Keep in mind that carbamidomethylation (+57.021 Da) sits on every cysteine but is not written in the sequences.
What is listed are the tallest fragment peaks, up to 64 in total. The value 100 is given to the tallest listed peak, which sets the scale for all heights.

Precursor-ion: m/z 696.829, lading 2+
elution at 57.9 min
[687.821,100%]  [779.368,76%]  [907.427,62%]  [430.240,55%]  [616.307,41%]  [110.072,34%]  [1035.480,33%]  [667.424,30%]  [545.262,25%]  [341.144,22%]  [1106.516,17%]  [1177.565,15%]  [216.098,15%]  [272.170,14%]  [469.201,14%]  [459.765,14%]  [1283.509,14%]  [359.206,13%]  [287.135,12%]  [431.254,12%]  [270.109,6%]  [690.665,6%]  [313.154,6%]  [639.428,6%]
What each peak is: 272.17 y2+ +PR, 359.21 y3+ +S, 430.24 y4+ +A, 545.26 y5+ +D, 616.31 y6+ +A, 779.37 y7+ +Y, 907.43 y8+ +Q, 1035.48 y9+ +Q, 1106.52 y10+ +A, 1177.57 y11+ +A, 216.10 b2+ +QS, 287.14 b3+ +A, 270.11 b3-NH3+, 341.14 b4-NH3+, 469.20 b5-NH3+, 687.82 precursor-H2O++
Suggested sequence: QSAAQQYADASPR
Est. probability: 99%
Could also be: none in contention
PTMs: none; Calculated mass: 1391.6430 Da; Matched intensity: 81%; Cleavages seen: 10 of 12; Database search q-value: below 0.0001; Organism: Pseudomonas putida; Precursor neutral mass: 1391.643 Da; Stretches of unproven order: Q1-S2, P12-R13

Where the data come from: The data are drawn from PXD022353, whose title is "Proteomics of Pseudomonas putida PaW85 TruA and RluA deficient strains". Species sampled: Pseudomonas putida KT2440. The sample: strain: PaW85 (KT2440 isogenic); material: whole cells; genotype: rluA deletion; medium: M9 glucose + casamino acids; time: mid-log phase. Enzymatic digestion was performed using trypsin. Run on LTQ Orbitrap XL.